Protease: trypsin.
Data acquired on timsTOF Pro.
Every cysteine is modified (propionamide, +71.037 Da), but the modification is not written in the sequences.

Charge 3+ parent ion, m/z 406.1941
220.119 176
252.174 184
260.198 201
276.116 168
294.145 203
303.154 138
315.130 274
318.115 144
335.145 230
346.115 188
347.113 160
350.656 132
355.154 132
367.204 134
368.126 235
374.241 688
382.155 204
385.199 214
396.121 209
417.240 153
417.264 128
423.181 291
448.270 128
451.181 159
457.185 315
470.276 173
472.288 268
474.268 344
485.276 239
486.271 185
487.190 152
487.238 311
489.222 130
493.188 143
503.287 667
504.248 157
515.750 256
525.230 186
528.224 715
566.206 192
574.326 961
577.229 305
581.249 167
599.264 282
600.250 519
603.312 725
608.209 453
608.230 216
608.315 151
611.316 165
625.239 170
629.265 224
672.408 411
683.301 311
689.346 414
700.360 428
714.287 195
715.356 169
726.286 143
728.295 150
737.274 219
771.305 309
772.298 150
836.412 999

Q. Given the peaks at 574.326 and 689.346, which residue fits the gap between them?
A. For a gap of 115.020, the match is aspartate (D), with residue mass 115.027.

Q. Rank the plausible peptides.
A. DAGHFDAENIK
ID confidence: almost certain

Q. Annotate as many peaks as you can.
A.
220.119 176 ?
252.174 184 ?
260.198 201 y2
276.116 168 ?
294.145 203 ?
303.154 138 ?
315.130 274 internal-AEN
318.115 144 ?
335.145 230 ?
346.115 188 ?
347.113 160 ?
350.656 132 ?
355.154 132 ?
367.204 134 ?
368.126 235 ?
374.241 688 y3
382.155 204 ?
385.199 214 ?
396.121 209 ?
417.240 153 ?
417.264 128 ?
423.181 291 ?
448.270 128 ?
451.181 159 ?
457.185 315 internal-GHFD
470.276 173 ?
472.288 268 ?
474.268 344 ?
485.276 239 y4-H2O
486.271 185 ?
487.190 152 ?
487.238 311 y8++
489.222 130 ?
493.188 143 ?
503.287 667 y4
504.248 157 ?
515.750 256 y9++
525.230 186 ?
528.224 715 b5
566.206 192 ?
574.326 961 y5
577.229 305 ?
581.249 167 ?
599.264 282 ?
600.250 519 ?
603.312 725 ?
608.209 453 ?
608.230 216 ?
608.315 151 ?
611.316 165 ?
625.239 170 b6-H2O
629.265 224 ?
672.408 411 ?
683.301 311 ?
689.346 414 y6
700.360 428 ?
714.287 195 b7
715.356 169 ?
726.286 143 ?
728.295 150 ?
737.274 219 ?
771.305 309 ?
772.298 150 ?
836.412 999 y7

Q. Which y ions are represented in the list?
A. y2, y3, y4, y5, y6, y7, y8 and y9.